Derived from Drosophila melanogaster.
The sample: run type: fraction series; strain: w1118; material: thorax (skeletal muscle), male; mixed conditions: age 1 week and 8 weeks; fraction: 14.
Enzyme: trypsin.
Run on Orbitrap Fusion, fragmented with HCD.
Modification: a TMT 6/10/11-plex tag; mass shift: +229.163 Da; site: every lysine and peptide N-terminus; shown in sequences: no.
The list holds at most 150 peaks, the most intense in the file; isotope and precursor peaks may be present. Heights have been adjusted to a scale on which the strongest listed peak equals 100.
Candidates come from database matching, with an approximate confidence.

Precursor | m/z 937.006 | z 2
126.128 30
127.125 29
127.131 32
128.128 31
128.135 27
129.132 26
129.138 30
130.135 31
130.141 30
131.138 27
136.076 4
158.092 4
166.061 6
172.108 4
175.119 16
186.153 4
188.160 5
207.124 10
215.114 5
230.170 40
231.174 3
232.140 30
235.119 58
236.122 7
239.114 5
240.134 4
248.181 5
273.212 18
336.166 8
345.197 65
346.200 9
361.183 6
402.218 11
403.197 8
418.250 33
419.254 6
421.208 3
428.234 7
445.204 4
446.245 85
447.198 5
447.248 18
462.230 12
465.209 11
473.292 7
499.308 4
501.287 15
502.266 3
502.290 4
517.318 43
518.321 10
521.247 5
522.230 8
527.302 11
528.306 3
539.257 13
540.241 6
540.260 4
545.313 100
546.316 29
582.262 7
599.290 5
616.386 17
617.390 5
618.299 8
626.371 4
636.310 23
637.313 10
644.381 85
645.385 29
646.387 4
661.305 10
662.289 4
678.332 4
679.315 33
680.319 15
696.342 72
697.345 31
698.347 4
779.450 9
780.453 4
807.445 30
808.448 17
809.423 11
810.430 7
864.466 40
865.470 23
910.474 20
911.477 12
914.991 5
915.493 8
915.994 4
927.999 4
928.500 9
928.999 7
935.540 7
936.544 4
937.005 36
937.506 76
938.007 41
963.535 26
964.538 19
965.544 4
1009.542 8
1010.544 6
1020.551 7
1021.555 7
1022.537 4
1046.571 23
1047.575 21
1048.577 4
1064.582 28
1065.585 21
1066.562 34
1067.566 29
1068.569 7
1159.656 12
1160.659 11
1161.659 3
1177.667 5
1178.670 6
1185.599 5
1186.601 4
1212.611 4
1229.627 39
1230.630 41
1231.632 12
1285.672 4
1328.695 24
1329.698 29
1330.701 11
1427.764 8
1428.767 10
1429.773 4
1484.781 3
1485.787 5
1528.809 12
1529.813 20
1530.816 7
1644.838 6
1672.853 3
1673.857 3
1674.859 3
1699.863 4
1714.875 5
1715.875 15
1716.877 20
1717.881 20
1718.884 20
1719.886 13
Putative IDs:
1) DTVVYGVTIPHTEGR (99%)
Elemental formula: C80[13C]4H134N21[15N]O26 | Explained intensity: 85% | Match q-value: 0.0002 | Organism: Drosophila melanogaster | Residues the ladder does not order: none
Ion assignments: 175.119 -> y1; 232.140 -> y2; 361.183 -> y3; 462.230 -> y4; 599.290 -> y5; 696.342 -> y6; 809.423 -> y7; 910.474 -> y8; 1009.542 -> y9; 1066.562 -> y10; 1229.627 -> y11; 1328.695 -> y12; 1427.764 -> y13; 1528.809 -> y14; 345.197 -> b1; 446.245 -> b2; 545.313 -> b3; 644.381 -> b4; 807.445 -> b5; 864.466 -> b6; 963.535 -> b7; 1064.582 -> b8; 1177.667 -> b9; 158.092 -> y1-NH3; 215.114 -> y2-NH3; 445.204 -> y4-NH3; 582.262 -> y5-NH3; 678.332 -> y6-H2O; 679.315 -> y6-NH3; 1212.611 -> y11-NH3; 428.234 -> b2-H2O; 527.302 -> b3-H2O; 626.371 -> b4-H2O; 1046.571 -> b8-H2O; 1159.656 -> b9-H2O; 418.250 -> a2; 517.318 -> a3; 616.386 -> a4; 779.450 -> a5; 935.540 -> a7; 927.999 -> parent-H2O++; 937.005 -> parent++; 207.124 -> internal PH-CO; 235.119 -> internal PH; 239.114 -> internal HT; 336.166 -> internal PHT; 421.208 -> internal YGVT; 465.209 -> internal PHTE; 522.230 -> internal PHTEG; 136.076 -> immonium Y; 230.170 -> intact tag; 126.128 -> tag reporter; 127.125 -> tag reporter; 127.131 -> tag reporter; 128.128 -> tag reporter; 128.135 -> tag reporter; 129.132 -> tag reporter; 129.138 -> tag reporter; 130.135 -> tag reporter; 130.141 -> tag reporter; 131.138 -> tag reporter; 231.174 -> intact tag isotope; 236.122 -> internal PH isotope; 346.200 -> b1 isotope; 419.254 -> a2 isotope; 447.248 -> b2 isotope; 518.321 -> a3 isotope; 528.306 -> b3-H2O isotope; 546.316 -> b3 isotope; 617.390 -> a4 isotope; 645.385 -> b4 isotope; 646.387 -> b4 2nd isotope; 680.319 -> y6-NH3 isotope; 697.345 -> y6 isotope; 698.347 -> y6 2nd isotope; 780.453 -> a5 isotope; 808.448 -> b5 isotope; 810.430 -> y7 isotope; 865.470 -> b6 isotope; 911.477 -> y8 isotope; 936.544 -> a7 isotope; 937.506 -> parent++ isotope; 938.007 -> parent++ 2nd isotope; 964.538 -> b7 isotope; 965.544 -> b7 2nd isotope; 1010.544 -> y9 isotope; 1047.575 -> b8-H2O isotope; 1048.577 -> b8-H2O 2nd isotope; 1065.585 -> b8 isotope; 1067.566 -> y10 isotope; 1068.569 -> y10 2nd isotope; 1160.659 -> b9-H2O isotope; 1161.659 -> b9-H2O 2nd isotope; 1178.670 -> b9 isotope; 1230.630 -> y11 isotope; 1231.632 -> y11 2nd isotope; 1329.698 -> y12 isotope; 1330.701 -> y12 2nd isotope; 1428.767 -> y13 isotope; 1429.773 -> y13 2nd isotope; 1529.813 -> y14 isotope; 1530.816 -> y14 2nd isotope